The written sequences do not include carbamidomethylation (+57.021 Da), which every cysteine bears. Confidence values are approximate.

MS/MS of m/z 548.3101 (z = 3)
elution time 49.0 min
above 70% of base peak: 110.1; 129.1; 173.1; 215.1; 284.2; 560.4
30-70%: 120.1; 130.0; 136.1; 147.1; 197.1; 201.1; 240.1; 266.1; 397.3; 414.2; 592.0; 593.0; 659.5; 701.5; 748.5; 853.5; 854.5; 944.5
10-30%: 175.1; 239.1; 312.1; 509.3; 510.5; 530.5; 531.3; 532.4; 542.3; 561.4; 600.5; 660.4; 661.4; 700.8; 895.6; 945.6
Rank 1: ELSLQKGDIVYIHK
Confidence: confident
Chemical formula: C75H123N19O22
Monoisotopic mass: 1641.9090 Da
Precursor mass error: -0.3 ppm
Share of listed intensity explained: 48%
Bond coverage: 7 of 13
Protein match: Vinexin (Sorbs3, Q9R1Z8)
Location: 462-475
Measured neutral mass: 1641.908 Da
Peak identities:
129.1: y1-H2O
215.1: a2
284.2: y2
110.1: imm(H)
560.4: y4
659.5: y5
136.1: imm(Y)
147.1: y1
397.3: y3
266.1: y2-H2O
944.5: y8
945.6: y8 13C
700.8: y12 2+
561.4: y4 13C
660.4: y5 13C
312.1: b3-H2O

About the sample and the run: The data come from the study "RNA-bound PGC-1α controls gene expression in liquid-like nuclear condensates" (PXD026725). Source organism: Mus musculus. Peptides were produced with trypsin as the protease. Expect fragment mass errors of up to 0.5 m/z.